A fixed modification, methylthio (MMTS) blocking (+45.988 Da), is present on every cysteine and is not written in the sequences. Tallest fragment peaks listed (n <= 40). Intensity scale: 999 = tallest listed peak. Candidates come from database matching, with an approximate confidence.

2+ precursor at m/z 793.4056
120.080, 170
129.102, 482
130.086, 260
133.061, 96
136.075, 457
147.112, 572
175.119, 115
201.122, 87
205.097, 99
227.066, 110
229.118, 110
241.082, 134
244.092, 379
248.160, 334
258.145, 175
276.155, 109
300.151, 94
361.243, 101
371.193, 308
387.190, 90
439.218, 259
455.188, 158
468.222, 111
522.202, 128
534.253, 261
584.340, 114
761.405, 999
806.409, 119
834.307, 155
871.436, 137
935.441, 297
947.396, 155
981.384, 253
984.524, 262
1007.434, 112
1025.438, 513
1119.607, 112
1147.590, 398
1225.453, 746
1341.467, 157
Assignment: RFQIM[Oxidation]NEIVYEK
Assignment confidence: fairly high, 90%
Modified residues: oxidation on M5
Calculated mass: 1584.7970 Da
Mass error: -0.2 ppm
Share of listed intensity explained: 49%
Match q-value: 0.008
Protein: U5 small nuclear ribonucleoprotein 200 kDa helicase (SNRNP200, O75643)
Protein positions: 700-711
Organism: Homo sapiens
Neutral mass: 1584.797 Da
Labelled peaks: 147.112: y1+ | 276.155: y2+ | 439.218: y3+ | 806.409: b6+ | 935.441: b7+ | 468.222: b7++ | 1147.590: b9+ | 129.102: y1-H2O+ | 130.086: y1-NH3+ | 258.145: y2-H2O+ | 871.436: b7-CH4SO+ | 984.524: b8-CH4SO+ | 761.405: p-CH4SO++ | 120.080: Imm-F | 136.075: Imm-Y

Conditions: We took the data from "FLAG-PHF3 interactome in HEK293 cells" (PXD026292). Sample species: Homo sapiens. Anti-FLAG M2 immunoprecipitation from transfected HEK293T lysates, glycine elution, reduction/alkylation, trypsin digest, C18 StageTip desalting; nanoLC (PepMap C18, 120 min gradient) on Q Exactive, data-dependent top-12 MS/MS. The sample: strain: HEK293T; material: cells (anti-FLAG immunoprecipitate); time: 48 h after transfection; extract: glycine eluate, trypsin digest. The enzyme used for digestion was trypsin. The instrument in this experiment was Q Exactive; ions were fragmented by HCD.